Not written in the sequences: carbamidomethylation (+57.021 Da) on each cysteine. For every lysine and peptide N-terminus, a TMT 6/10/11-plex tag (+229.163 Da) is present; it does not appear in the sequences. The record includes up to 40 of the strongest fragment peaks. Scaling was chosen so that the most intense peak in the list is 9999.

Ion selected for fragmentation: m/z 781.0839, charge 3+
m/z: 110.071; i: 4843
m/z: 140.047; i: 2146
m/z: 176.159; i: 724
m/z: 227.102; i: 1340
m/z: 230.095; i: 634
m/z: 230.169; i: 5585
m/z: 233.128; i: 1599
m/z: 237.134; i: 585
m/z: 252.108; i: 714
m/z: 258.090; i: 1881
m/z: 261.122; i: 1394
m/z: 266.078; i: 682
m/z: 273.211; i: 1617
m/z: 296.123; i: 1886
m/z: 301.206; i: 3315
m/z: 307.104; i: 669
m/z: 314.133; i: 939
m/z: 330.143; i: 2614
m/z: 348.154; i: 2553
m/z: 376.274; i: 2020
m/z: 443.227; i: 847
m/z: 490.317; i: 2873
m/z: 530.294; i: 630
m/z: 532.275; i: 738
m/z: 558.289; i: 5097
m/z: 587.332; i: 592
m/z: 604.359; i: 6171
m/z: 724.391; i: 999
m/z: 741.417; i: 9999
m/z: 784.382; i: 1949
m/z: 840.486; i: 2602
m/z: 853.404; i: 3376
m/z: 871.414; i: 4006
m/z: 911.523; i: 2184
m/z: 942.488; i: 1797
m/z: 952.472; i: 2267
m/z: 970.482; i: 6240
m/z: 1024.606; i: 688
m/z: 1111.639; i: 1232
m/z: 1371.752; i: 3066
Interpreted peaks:
- 376.274: y1
- 490.317: y2
- 604.359: y3
- 741.417: y4
- 840.486: y5
- 911.523: y6
- 1024.606: y7
- 1111.639: y8
- 1371.752: y10
- 301.206: b1
- 558.289: b3
- 784.382: b5
- 871.414: b6
- 970.482: b7
- 587.332: y3-17
- 724.391: y4-17
- 853.404: b6-18
- 952.472: b7-18
- 273.211: a1
- 530.294: a3
- 942.488: a7
- 227.102: int. PE
- 230.095: int. PC-28
- 233.128: int. PY-28
- 237.134: int. VH
- 252.108: int. HN
- 258.090: int. PC
- 261.122: int. PY
- 296.123: int. PES-18
- 314.133: int. PES
- 330.143: int. PYS-18
- 348.154: int. PYS
- 532.275: int. PYSLA
- 110.071: immonium H
- 230.169: cleaved tag
Proposed sequence: APCPESVPYSLAVHNNK - 99%
PTMs: only the fixed ones
Chemical formula: C98[13C]8H167N25[15N]2O30S
Monoisotopic mass: 2340.2302 Da
Explained intensity: 95%
Cleavages seen: 13 of 16
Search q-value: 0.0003
Protein match: Protein phosphatase 1 regulatory subunit 21 (NEMVEDRAFT_v1g165225, A7S1B5)
Position in protein: 525-541
Protein's organism: Nematostella vectensis
Neutral mass: 2340.230 Da
Residues whose order the peaks leave open: P2-C3, P4-E5, P8-Y9

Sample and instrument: Sample source (organism): Nematostella vectensis. Sample details: material: decellularized mesoglea (extracellular matrix). Enzymatic digestion was performed using trypsin. MS/MS acquired on Q Exactive.